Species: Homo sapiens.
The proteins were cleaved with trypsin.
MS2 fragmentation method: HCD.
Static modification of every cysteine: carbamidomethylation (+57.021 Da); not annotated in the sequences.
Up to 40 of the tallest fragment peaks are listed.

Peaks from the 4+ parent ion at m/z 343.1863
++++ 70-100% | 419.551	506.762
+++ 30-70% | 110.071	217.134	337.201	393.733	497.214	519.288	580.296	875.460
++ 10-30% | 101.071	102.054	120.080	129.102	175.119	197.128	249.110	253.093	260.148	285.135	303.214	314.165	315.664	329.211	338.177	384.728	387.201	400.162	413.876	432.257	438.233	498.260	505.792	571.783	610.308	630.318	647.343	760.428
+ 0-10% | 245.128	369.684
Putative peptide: IPFHDLQSEKR
Estimated probability: 99%
PTMs: none; Precursor error: +0.8 ppm; Protein match: Retinol dehydrogenase 12 (RDH12, Q96NR8); Residues: 183-193; Protein's organism: Homo sapiens; Order taken from the database: none
Peaks accounted for: 506.762 is y8(2+) | 419.551 is y10(3+) | 519.288 is y4 | 580.296 is y9(2+) | 217.134 is internal-PF-CO | 497.214 is internal-PFHD | 110.071 is immonium H | 875.460 is y7 | 175.119 is y1 | 303.214 is y2 | 647.343 is y5 | 285.135 is internal-FH | 253.093 is internal-HD | 101.071 is immonium Q | 120.080 is immonium F | 400.162 is internal-FHD | 315.664 is y5-NH3(2+) | 630.318 is y5-NH3 | 438.233 is y7(2+) | 338.177 is y8(3+) | 387.201 is y9(3+) | 432.257 is y3 | 760.428 is y6 | 571.783 is y9-NH3(2+) | 102.054 is immonium E | 260.148 is y4(2+) | 245.128 is internal-PF